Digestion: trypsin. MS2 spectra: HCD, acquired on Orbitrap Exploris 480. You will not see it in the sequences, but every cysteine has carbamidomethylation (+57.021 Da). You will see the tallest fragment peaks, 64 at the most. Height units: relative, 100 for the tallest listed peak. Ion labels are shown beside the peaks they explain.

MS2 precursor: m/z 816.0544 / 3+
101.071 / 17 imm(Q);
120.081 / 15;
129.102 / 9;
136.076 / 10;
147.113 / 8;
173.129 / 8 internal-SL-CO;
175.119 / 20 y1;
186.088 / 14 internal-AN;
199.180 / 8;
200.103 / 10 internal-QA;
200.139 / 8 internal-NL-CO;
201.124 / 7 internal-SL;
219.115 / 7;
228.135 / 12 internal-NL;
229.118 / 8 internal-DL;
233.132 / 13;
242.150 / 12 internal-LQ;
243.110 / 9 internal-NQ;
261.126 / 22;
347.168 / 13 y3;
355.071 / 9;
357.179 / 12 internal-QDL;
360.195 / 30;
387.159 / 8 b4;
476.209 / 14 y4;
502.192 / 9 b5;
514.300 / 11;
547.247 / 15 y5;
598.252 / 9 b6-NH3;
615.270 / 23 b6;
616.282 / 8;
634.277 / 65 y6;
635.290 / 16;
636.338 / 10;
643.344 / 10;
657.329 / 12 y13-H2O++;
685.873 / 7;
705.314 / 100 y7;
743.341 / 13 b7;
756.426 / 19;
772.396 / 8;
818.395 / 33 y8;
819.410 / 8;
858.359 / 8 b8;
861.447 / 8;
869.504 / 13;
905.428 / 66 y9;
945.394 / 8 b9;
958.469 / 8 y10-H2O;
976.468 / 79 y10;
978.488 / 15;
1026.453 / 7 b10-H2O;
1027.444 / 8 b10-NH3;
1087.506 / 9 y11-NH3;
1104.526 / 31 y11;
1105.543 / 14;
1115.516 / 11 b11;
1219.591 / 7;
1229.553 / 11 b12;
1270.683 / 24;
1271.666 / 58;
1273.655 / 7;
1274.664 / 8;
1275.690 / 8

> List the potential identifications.
1. GSNQDLQDSVANLQASLASAEGDR (confident, 99%)

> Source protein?
Chemotaxis protein (RL4023, Q1MC19, Rhizobium johnstonii), residues 74 to 97 (not unique: other genes encoding it, 13).

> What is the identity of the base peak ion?
The ion observed at m/z 705.314 is y7. It represents the last 7 residues (ASAEGDR), charge 1+.

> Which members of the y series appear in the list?
y1, y3, y4, y5, y6, y7, y8, y9, y10 and y11.

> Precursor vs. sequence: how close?
Using the theoretical m/z of 816.0529, one obtains an error of +1.9 ppm.